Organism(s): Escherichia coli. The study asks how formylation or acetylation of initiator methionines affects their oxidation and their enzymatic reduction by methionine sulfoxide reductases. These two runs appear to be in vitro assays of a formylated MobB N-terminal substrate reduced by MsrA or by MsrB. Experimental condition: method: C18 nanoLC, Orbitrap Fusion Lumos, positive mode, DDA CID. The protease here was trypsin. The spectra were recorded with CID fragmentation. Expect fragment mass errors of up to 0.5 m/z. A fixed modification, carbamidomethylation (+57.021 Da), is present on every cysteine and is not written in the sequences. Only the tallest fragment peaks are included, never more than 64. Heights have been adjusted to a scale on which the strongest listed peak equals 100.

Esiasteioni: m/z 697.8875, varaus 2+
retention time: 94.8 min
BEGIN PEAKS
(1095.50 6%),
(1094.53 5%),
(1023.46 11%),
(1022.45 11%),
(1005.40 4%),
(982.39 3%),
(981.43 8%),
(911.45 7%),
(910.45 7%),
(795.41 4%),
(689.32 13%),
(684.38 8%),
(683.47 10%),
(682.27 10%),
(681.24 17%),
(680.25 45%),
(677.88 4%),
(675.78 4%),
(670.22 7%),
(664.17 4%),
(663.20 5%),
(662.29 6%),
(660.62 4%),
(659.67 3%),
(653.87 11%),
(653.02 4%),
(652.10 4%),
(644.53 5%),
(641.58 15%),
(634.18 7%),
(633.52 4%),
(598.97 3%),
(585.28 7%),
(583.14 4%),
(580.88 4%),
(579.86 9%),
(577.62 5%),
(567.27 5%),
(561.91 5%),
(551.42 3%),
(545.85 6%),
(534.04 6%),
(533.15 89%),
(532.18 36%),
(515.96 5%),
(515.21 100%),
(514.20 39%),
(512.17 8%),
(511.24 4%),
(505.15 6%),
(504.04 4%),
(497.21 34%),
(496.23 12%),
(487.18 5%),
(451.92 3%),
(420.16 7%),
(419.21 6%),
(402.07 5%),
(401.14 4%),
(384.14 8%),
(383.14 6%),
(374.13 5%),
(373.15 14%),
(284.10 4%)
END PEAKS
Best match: WNLADLPIVPEK
Probability: 90%
Modified residues: none; Formula: C66H103N15O18; Precursor mass error: -0.1 ppm; Share of listed intensity explained: 11%; Cleavages seen: 6 of 11; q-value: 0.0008; Protein: DNA topoisomerase 3 (topB, P14294); Precursor neutral mass: 1393.760 Da; Order not shown by the fragments: W1-N2, L6-P7, I8-V9, P10-K12
Peak annotations:
y3 +PEK 373.15
y5 +IV 585.28
y7 +LP 795.41
y8 +D 910.45
y9 +A 981.43
y10 +L 1094.53
b9 1022.45
y5-H2O 567.27
b2-NH3 284.10
b5-NH3 583.14
b9-NH3 1005.40
y3 13C 374.13
y9 13C 982.39